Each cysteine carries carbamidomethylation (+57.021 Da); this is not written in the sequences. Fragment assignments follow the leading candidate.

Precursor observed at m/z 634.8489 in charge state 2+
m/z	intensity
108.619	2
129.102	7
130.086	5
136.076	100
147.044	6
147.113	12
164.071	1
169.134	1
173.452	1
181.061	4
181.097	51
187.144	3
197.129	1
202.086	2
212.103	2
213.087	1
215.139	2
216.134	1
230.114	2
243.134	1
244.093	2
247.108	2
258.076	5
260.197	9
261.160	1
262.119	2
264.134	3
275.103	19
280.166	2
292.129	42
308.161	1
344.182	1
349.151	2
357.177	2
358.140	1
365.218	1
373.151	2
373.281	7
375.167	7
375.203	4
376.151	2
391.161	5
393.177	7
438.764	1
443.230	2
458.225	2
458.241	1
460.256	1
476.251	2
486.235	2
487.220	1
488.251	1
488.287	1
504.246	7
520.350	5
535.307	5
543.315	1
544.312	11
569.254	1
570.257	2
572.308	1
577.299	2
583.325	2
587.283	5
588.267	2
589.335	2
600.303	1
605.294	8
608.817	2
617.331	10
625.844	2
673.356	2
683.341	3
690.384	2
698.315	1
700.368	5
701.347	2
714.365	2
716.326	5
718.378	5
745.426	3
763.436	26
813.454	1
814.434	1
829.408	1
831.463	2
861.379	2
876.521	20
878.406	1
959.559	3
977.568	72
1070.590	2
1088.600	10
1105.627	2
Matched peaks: 147.11 (y1), 260.20 (y2), 373.28 (y3), 520.35 (y4), 763.44 (y6), 876.52 (y7), 438.76 (y7++), 977.57 (y8), 1105.63 (y9), 292.13 (b2), 393.18 (b3), 129.10 (y1-H2O), 130.09 (y1-NH3), 745.43 (y6-H2O), 959.56 (y8-H2O), 1088.60 (y9-NH3), 544.31 (y9-H2O++), 275.10 (b2-NH3), 375.17 (b3-H2O), 376.15 (b3-NH3), 488.25 (b4-H2O), 878.41 (b7-H2O), 264.13 (a2), 625.84 (prec-H2O++), 187.14 (TI-CO internal), 197.13 (TI-H2O internal), 212.10 (QT-H2O internal), 215.14 (TI internal), 230.11 (QT internal), 243.13 (IE internal), 244.09 (EN internal), 261.16 (FL internal), 262.12 (NF internal), 344.18 (TIE internal), 357.18 (IEN internal), 373.15 (ENF-H2O internal), 375.20 (NFL internal), 391.16 (ENF internal), 458.23 (TIEN internal), 488.29 (NFLI internal), 504.25 (IENF internal), 136.08 (Y immonium)
Possible identities:
1. YQTIENFLIK (99%)
PTMs: none
Elemental formula: C60H93N13O17
Monoisotopic mass: 1267.6812 Da
Error: +1.6 ppm
Cleavages seen: 8 of 9
Protein match: NH(3)-dependent NAD(+) synthetase (nadE, A0AA86AMJ9)
Location: 4-13
Probable co-eluting peptide: SKVVEPLYESKSDEEVMFAFAK [z=4] - 216.13 (b2), 365.22 (y3), 543.32 (b5), 583.33 (y5), 714.37 (y6)

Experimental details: Species listed for the study: Sulfurospirillum multivorans and Sulfurospirillum cavolei NBRC 109482. Sample conditions: material: cells; extract: crude extract, short SDS gel cleanup. Protein cleavage by trypsin. Instrument: Orbitrap Fusion, HCD.